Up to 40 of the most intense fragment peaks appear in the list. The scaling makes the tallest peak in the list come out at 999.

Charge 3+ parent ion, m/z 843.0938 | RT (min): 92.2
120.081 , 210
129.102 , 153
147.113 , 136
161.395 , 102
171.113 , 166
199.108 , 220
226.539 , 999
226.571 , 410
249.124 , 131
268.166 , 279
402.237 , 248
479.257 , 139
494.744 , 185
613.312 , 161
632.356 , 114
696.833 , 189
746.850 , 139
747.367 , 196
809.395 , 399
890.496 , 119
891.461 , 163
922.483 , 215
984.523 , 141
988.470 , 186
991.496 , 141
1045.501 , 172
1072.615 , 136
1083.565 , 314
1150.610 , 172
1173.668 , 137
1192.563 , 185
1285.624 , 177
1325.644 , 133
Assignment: TPSGDFRPFIASTDLIGC(+57.02)INFAK (prob. 0.90)
Modifications: carbamidomethylation on C18
Share of listed intensity explained: 33%
Bonds covered: 7 of 22
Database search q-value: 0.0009
From protein: Proteasome subunit beta (FOMPIDRAFT_158383, S8EP43)
Location: 115-137
Labelled peaks: 147.113 [y1] | 479.257 [y4] | 809.395 [y7] | 922.483 [y8] | 1150.610 [y10] | 199.108 [b2] | 746.850 [b14 2+] | 129.102 [y1-H2O] | 696.833 [y13-NH3 2+] | 988.470 [b9-NH3] | 171.113 [a2] | 120.081 [F immonium]

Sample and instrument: Sample origin: Fomitopsis pinicola. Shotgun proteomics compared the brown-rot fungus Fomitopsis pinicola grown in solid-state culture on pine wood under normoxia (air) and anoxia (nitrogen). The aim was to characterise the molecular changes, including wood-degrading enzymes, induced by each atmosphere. For digestion, trypsin was used. Source instrument: Orbitrap Exploris 480.